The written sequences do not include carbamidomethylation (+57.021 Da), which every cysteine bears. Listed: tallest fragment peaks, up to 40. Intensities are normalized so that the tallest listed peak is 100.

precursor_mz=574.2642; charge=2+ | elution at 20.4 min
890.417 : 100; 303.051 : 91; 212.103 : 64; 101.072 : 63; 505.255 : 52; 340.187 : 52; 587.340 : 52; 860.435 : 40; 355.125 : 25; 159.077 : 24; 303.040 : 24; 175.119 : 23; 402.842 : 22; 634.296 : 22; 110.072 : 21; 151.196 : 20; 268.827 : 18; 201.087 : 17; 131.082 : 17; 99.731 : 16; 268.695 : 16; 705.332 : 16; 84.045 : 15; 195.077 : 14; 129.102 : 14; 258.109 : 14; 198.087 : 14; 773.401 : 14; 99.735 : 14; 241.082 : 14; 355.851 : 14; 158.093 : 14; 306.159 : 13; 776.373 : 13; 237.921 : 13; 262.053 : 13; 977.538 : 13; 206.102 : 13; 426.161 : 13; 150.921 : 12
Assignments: 175.119 is y1, 306.159 is y2, 505.255 is y4, 634.296 is y5, 705.332 is y6, 776.373 is y7, 890.417 is y9, 258.109 is b2, 158.093 is y1-NH3, 241.082 is b2-NH3, 355.125 is b4-NH3, 426.161 is b5-NH3, 101.072 is a1, 84.045 is E-H2O immonium
Candidate: QEGGAAEAQMR [firm]
Mods: none
Molecular formula: C44H74N16O18S
Mass error: +4.4 ppm
Bonds covered: 7 of 10
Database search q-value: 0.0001
Observed mass: 1146.514 Da

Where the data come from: Sampled organism(s): Homo sapiens. Sample conditions: strain: U2OS expressing HA-RelA; material: HA-RelA immunoprecipitate from cell lysate; genotype: stable HA-RelA expression; extract: TiO2 phosphopeptide enrichment; medium: DMEM with 10% fetal bovine serum. Proteolytic enzyme: trypsin. Mass spectrometer Q Exactive HF, fragmentation CID.